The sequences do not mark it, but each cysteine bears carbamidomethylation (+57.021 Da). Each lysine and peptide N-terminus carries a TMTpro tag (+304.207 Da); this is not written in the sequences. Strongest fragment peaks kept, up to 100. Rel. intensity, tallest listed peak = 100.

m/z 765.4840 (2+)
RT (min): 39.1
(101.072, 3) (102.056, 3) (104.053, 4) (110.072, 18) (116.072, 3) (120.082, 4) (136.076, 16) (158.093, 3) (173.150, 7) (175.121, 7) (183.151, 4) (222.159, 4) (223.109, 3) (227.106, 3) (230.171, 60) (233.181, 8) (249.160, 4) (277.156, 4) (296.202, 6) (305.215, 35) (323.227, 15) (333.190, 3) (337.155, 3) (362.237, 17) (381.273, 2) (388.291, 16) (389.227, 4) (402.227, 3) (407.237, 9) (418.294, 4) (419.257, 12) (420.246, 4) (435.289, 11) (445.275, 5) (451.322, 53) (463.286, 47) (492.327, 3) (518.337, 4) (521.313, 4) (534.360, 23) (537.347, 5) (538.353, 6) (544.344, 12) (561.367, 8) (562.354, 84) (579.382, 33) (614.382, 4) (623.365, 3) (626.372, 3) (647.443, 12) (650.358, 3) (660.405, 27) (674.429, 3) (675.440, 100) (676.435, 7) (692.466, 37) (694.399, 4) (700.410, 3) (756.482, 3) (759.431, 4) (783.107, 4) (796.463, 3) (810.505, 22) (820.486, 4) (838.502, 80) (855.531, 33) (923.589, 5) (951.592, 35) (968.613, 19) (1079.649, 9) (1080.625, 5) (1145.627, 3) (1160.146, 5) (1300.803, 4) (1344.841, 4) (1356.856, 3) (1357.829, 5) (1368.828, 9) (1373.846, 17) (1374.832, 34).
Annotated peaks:
imm(Q) 101.072
imm(Y) 136.076
LY-CO internal 249.160
LY internal 277.156
cleaved tag 305.215
b1 362.237
a2 435.289
b2-H2O 445.275
y1 451.322
b2 463.286
a3 534.360
b3-H2O 544.344
y2-H2O 561.367
b3 562.354
y2 579.382
a4 647.443
b4 675.440
y3 692.466
precursor-H2O++ 756.482
a5 810.505
b5-H2O 820.486
b5 838.502
y4 855.531
a6 923.589
b6 951.592
y5 968.613
b7 1079.649
Possible identities:
#1 GTVLYLQK | almost certain
Elemental formula: C59[13C]14H122N12[15N]4O18
Calculated monoisotopic mass: 1528.9474 Da
Precursor error: +3.9 ppm
Matched intensity: 65%
Order not fixed by the main ion series: none

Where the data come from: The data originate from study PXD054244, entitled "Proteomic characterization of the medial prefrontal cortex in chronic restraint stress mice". Source species: Mus musculus. Conditions of this sample: material: medial prefrontal cortex. enzyme=trypsin. Measured on Orbitrap Fusion Lumos.